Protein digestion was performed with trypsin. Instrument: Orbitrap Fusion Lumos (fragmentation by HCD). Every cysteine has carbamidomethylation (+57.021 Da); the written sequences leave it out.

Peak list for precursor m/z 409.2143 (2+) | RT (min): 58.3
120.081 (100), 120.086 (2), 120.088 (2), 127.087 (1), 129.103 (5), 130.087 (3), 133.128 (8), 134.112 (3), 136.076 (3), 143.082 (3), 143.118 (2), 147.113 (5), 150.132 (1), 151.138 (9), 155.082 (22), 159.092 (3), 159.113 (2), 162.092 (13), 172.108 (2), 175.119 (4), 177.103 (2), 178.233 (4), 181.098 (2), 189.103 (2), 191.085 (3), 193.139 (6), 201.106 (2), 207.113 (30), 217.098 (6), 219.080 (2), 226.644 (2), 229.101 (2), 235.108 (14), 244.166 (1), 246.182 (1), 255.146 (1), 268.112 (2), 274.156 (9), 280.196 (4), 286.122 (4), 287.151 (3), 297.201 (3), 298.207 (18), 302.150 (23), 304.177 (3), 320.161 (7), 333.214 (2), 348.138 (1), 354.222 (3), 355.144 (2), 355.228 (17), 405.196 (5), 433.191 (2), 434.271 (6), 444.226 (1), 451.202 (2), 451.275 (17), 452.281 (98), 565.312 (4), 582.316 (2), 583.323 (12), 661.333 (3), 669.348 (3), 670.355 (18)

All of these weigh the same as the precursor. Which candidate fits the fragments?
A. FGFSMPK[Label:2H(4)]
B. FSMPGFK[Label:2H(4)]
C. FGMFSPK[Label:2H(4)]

Candidate B: FSMPGFK[Label:2H(4)]. The counts of b and y ions that match are 2 for A, 8 for B and 2 for C.

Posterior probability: 99%
Peak annotations: [(151.138, "y(1) +K[Label:2H(4)]"), (298.207, "y(2) +F"), (355.228, "y(3) +G"), (452.281, "y(4) +P"), (226.644, "y(4)²⁺"), (583.323, "y(5) +M"), (670.355, "y(6) +S"), (235.108, "b(2) +FS"), (133.128, "y(1)-H2O"), (134.112, "y(1)-NH3"), (280.196, "y(2)-H2O"), (434.271, "y(4)-H2O"), (217.098, "b(2)-H2O"), (348.138, "b(3)-H2O"), (207.113, "a(2)"), (127.087, "int(PG-CO)"), (155.082, "int(PG)"), (191.085, "int(SM-CO)"), (201.106, "int(MP-CO)"), (219.080, "int(SM)"), (229.101, "int(MP)"), (286.122, "int(MPG)"), (302.150, "int(PGF)"), (433.191, "int(MPGF)"), (120.081, "Imm-F")]